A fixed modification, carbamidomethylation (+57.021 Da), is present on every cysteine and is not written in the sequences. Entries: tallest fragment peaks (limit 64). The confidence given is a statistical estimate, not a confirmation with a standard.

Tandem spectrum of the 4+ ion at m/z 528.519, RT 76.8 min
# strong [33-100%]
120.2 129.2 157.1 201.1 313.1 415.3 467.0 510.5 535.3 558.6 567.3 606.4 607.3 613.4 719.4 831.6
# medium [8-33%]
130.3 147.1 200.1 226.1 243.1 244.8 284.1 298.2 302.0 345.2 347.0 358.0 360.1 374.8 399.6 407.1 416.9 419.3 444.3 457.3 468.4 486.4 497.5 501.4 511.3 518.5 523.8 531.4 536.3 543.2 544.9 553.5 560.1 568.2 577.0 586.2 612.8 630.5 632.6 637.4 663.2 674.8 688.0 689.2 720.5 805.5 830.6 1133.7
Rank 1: KGKFDLEDLSMQLAQMEK
Probability: 0.99
Modifications: none; Chemical formula: C91H151N23O30S2; Calculated mass: 2110.0439 Da; Backbone bonds with an ion: 7 of 17; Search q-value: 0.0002; Protein: Signal recognition particle protein (ffh, A0AAX3WKD7); Residues: 325-342; Taxon: Methylorubrum extorquens; Residues the ladder does not order: K1-L6, E7-L9, M11-Q12, Q15-E17
Annotation:
  147.1 y1
  535.3 y4
  606.4 y5
  719.4 y6
  345.2 b6(2+)
  523.8 b9(2+)
  1133.7 b10
  567.3 b10(2+)
  129.2 y1-H2O
  444.3 b4-NH3
  558.6 b10-H2O(2+)
  688.0 b12-H2O(2+)
  120.2 F immonium
  607.3 y5 13C
  720.5 y6 13C

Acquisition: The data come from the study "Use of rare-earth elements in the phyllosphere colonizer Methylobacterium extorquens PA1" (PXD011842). The sample derives from Methylorubrum extorquens PA1. Recorded for this sample: strain: PA1; material: bacterial cells. The protease used was trypsin. MS/MS on Orbitrap Fusion, fragmentation by HCD. Low-resolution MS/MS; allow 0.5 m/z on fragment masses.